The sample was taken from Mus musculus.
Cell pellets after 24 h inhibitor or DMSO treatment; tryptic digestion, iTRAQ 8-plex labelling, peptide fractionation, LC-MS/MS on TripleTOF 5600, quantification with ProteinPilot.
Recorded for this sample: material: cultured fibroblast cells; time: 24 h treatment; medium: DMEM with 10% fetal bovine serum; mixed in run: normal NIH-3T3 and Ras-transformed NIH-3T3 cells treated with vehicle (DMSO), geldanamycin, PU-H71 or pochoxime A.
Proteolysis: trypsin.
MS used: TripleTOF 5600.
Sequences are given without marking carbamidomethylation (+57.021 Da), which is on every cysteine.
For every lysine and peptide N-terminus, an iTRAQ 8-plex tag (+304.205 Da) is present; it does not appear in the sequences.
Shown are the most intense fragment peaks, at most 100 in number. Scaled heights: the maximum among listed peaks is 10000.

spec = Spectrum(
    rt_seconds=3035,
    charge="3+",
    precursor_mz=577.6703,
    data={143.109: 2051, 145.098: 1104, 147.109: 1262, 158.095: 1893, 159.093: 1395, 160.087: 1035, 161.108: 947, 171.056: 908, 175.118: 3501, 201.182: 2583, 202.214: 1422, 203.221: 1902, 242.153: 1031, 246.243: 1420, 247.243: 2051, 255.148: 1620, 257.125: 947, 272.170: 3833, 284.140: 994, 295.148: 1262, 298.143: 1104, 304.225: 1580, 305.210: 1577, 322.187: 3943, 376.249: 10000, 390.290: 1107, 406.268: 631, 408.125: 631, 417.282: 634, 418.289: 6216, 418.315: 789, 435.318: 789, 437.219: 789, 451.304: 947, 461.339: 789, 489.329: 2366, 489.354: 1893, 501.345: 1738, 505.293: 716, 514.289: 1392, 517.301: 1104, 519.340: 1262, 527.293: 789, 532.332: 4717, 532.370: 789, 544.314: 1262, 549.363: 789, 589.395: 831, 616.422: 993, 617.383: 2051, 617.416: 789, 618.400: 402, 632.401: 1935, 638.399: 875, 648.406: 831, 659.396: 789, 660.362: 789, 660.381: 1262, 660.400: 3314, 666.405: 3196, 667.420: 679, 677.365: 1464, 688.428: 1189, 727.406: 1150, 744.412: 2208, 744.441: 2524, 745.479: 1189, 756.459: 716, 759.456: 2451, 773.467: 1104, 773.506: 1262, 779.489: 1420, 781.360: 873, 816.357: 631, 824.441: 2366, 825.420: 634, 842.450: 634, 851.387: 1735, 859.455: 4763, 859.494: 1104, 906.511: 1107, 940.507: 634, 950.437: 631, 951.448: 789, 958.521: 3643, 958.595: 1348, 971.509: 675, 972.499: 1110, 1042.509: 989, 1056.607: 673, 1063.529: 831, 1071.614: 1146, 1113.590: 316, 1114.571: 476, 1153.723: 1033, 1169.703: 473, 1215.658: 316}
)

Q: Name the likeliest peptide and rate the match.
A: LNQLVDSLQQLR (prob. 99%)

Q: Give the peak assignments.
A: 158.095 (y_1-NH3), 175.118 (y_1), 305.210 (cleaved tag), 390.290 (a_1), 418.289 (b_1), 527.293 (y_4-NH3), 532.332 (b_2), 544.314 (y_4), 632.401 (a_3), 660.400 (b_3), 727.406 (y_6-NH3), 744.441 (y_6), 745.479 (a_4), 756.459 (b_4-NH3), 773.467 (b_4), 842.450 (y_7-NH3), 859.455 (y_7), 940.507 (y_8-H2O), 958.521 (y_8), 1056.607 (b_7-H2O), 1071.614 (y_9), 1169.703 (b_8-H2O)

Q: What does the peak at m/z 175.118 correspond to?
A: What appears at m/z 175.118 is y_1, namely the last residue (R), charge 1+.

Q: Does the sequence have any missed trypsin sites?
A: It has none.